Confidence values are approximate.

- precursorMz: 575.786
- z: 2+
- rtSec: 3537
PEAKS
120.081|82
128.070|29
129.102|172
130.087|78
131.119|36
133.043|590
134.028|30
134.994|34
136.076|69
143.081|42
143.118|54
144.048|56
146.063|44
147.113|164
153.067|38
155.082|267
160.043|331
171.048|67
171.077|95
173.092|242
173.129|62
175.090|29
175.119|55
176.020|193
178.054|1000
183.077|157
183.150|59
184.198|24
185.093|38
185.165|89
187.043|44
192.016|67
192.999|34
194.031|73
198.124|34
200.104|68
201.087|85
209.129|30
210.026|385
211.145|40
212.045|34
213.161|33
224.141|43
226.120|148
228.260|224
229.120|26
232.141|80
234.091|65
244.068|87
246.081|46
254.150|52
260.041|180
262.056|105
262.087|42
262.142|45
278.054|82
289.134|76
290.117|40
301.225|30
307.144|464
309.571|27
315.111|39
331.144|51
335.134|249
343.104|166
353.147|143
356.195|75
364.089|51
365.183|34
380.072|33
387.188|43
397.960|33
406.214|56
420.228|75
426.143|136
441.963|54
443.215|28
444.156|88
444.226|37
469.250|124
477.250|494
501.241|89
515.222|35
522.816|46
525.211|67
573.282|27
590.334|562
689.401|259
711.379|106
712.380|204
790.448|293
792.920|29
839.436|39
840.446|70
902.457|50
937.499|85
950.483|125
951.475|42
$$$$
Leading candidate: EAC(+57.02)TVLGLC(+57.02)K
Probability: 0.99
Elemental formula: C47H83N13O16S2
Explained intensity: 38%
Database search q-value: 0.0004
Residues whose order the peaks leave open: E1-A2
Assigned peaks: [(133.043, "imm. C(cam)"), (590.334, "y5"), (477.250, "y4"), (307.144, "y2"), (790.448, "y7"), (689.401, "y6"), (173.092, "a2"), (129.102, "y1-H2O"), (343.104, "b3-H2O"), (147.113, "y1"), (183.077, "b2-H2O"), (950.483, "y8"), (444.156, "b4-H2O"), (201.087, "b2"), (130.087, "y1-NH3"), (289.134, "y2-H2O"), (420.228, "y3"), (331.144, "internal GLC(+57.02)"), (290.117, "y2-NH3"), (444.226, "internal LGLC(+57.02)")]

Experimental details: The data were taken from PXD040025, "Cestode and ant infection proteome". Source species: Temnothorax nylanderi. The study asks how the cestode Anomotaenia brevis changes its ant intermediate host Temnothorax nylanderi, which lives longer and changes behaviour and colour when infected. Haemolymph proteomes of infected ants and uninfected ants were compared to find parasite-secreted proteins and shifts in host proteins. enzyme=trypsin. The instrument was Q Exactive HF, and the fragmentation method was HCD.